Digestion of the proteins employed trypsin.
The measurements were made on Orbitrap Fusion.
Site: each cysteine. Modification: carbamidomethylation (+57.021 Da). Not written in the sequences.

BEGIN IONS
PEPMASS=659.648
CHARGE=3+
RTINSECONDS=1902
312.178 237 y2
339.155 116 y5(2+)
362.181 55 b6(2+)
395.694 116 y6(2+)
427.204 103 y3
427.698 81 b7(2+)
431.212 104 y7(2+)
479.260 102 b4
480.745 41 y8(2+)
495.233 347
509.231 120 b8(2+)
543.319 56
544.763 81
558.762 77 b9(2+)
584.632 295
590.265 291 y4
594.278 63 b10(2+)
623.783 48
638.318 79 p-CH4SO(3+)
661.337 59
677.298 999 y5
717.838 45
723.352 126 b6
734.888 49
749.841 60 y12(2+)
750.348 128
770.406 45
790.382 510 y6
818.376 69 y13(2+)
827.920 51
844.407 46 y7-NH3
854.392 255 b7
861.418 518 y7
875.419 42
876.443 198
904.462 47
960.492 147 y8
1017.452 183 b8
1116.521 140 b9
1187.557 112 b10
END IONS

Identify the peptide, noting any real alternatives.
- VEIHPM[Oxidation]MYVALSYDHR | 0.90
- VEIHPMM[Oxidation]YVALSYDHR | 0.05